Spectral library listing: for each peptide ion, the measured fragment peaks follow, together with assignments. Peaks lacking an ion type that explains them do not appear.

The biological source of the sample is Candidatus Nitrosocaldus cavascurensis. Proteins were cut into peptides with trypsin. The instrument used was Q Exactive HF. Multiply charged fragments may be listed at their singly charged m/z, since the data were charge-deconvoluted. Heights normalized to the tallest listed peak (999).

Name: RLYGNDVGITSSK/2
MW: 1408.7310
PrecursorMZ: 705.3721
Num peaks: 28
129.102 57 y1-18
130.087 21 y1-17
136.076 15 imm. Y
147.113 55 y1
216.134 21 y2-18
234.145 71 y2
321.177 66 y3
422.225 92 y4
438.224 14 b8^2
535.311 10 y5
592.330 24 y6
604.321 10 b5
691.399 41 y7
696.369 34 parent-18^2
702.322 14 b6-17
719.347 107 b6
818.417 46 b7
875.437 133 b8
960.524 71 a9
988.521 89 b9
1061.573 18 a10
1071.560 20 b10-18
1089.571 69 b10
1148.608 11 a11
1176.601 30 b11
1235.646 15 a12
1263.634 30 b12
1409.740 999 parent
Match confidence: near certain

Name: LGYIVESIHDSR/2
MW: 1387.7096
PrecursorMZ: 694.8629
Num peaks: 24
136.076 674 imm. Y
171.113 44 b2
175.119 60 y1
185.165 50 internal-IV-28
213.160 40 internal-IV
217.082 46 internal-ES
249.160 100 internal-YI-28
262.151 401 y2
277.155 49 internal-YI
334.176 707 b3
377.178 83 y3
419.265 131 a4
433.245 53 internal-GYIV
447.260 65 b4
471.735 78 y8^2
514.238 184 y4
627.322 66 y5
638.319 53 y11^2
714.352 378 y6
825.382 98 y7-18
843.395 761 y7
924.457 35 y8-18
942.463 999 y8
1055.548 360 y9
Match confidence: near certain